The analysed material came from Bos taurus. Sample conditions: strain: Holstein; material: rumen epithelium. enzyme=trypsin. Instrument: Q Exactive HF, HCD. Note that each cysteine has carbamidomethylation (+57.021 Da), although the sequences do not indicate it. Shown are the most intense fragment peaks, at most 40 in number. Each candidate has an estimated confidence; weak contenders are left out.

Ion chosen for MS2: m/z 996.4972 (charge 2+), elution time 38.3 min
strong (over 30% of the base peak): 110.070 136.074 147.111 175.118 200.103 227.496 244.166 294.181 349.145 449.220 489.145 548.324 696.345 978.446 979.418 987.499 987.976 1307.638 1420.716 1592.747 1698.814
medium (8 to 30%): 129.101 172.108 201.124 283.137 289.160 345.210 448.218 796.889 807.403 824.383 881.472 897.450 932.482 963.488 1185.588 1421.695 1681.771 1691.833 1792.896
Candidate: QATVGDINTERPGMLDFK - confident
Theoretical neutral mass: 1990.9782 Da; Precursor mass error: +0.8 ppm; Share of listed intensity explained: 51%; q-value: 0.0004; Protein: Acyl-CoA-binding protein (DBI, P07107); Residues: 34-51; Protein's organism: Bos taurus; Observed mass: 1990.980 Da; Residues whose order the peaks leave open: G5-D6, N8-R11, P12-D16
Interpreted peaks: 987.976 is precursor-17^2+ | 1592.747 is y(14) | 294.181 is y(2) | 987.499 is precursor-18^2+ | 1698.814 is b(16) | 147.111 is y(1) | 1307.638 is y(11) | 1420.716 is y(12) | 200.103 is b(2) | 283.137 is b(3)-18 | 129.101 is y(1)-18 | 1681.771 is b(16)-17 | 796.889 is y(14)^2+ | 1691.833 is y(15) | 807.403 is y(7) | 172.108 is a(2) | 1185.588 is b(11) | 1792.896 is y(16) | 932.482 is y(17)^2+ | 201.124 is internal-TV